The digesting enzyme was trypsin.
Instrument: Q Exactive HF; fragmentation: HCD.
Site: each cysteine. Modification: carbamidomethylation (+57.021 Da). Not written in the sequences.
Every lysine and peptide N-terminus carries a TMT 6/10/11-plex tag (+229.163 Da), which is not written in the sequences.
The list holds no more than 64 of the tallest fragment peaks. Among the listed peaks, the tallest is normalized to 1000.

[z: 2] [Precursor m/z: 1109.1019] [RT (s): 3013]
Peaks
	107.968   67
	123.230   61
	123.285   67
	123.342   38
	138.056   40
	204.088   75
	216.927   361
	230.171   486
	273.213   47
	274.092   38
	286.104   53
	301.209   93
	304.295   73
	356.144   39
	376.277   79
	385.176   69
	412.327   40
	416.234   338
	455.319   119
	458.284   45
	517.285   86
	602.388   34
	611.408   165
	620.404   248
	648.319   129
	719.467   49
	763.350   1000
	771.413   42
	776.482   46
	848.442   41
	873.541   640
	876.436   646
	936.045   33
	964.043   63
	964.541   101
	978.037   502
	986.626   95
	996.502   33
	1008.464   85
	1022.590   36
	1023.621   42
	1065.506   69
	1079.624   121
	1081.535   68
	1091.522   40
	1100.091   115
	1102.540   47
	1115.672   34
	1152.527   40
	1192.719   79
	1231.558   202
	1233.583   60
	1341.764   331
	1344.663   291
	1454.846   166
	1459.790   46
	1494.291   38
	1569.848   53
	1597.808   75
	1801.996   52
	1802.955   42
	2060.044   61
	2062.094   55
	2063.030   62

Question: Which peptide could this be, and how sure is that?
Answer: ADTMDLPEELPGVKPF 0.99

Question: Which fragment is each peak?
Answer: 230.171 intact tag | 273.213 a(1) | 301.209 b(1) | 356.144 int. PEE | 416.234 b(2) | 455.319 int. KP | 517.285 b(3) | 602.388 y(3)-H2O | 611.408 int. PGVK | 620.404 y(3) | 648.319 b(4) | 719.467 y(4) | 763.350 b(5) | 776.482 y(5) | 848.442 a(6) | 873.541 y(6) | 876.436 b(6) | 978.037 b(14)++ | 986.626 y(7) | 1100.091 parent-H2O++ | 1102.540 b(8) | 1115.672 y(8) | 1231.558 b(9) | 1341.764 y(10) | 1344.663 b(10) | 1454.846 y(11) | 1569.848 y(12) | 1597.808 b(13) | 1801.996 y(14)

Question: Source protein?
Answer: Methylmalonyl-CoA mutase, mitochondrial (Mmut, D3ZKG1), residues 159 to 174.

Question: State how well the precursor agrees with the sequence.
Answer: Referenced to the computed m/z of 1109.0975, the error is +4.0 ppm.

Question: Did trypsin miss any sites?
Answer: It has none.

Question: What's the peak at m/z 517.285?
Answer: The peak at m/z 517.285 is the ion b(3), which here means the first 3 residues (ADT), charge 1+.